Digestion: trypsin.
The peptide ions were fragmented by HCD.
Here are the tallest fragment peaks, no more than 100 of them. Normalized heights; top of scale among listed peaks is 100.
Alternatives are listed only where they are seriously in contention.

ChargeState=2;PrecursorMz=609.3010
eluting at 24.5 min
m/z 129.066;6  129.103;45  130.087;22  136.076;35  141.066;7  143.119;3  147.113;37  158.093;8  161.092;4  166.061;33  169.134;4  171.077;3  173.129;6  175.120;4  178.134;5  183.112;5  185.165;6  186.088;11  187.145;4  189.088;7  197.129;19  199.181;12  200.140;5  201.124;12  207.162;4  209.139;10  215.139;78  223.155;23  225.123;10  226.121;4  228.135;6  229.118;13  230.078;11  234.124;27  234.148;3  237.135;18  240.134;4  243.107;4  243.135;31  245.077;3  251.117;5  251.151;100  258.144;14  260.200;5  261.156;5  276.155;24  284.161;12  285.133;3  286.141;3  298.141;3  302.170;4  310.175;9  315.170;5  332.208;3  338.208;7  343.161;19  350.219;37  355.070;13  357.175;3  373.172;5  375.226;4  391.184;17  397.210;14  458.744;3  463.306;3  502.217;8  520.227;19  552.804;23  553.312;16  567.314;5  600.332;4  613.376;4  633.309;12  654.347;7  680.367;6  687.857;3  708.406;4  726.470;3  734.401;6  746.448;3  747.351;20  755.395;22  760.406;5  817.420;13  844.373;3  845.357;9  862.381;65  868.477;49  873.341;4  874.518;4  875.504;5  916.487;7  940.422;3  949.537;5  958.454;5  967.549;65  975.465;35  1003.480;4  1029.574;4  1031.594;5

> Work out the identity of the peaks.
y1-H2O (129.103); y1-NH3 (130.087); y1 (147.113); a2 (215.139); b2-H2O (225.123); b2 (243.135); y2-H2O (258.144); y2 (276.155); b3-H2O (338.208); internal IDN (343.161); internal NIE (357.175); y3-H2O (373.172); y3 (391.184); y4-H2O (502.217); y4 (520.227); y5 (633.309); b6-H2O (680.367); y6 (747.351); y7-H2O (844.373); y7-NH3 (845.357); y7 (862.381); y8 (975.465)

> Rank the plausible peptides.
ELIDNIEDEK, secure, 99%

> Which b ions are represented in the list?
b2.

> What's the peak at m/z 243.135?
The identity of the m/z 243.135 peak is b2: the first 2 residues (EL), charge 1+.

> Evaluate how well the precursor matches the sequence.
Compared with the calculated m/z (609.2984), the error amounts to +4.2 ppm.

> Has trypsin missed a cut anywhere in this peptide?
None present.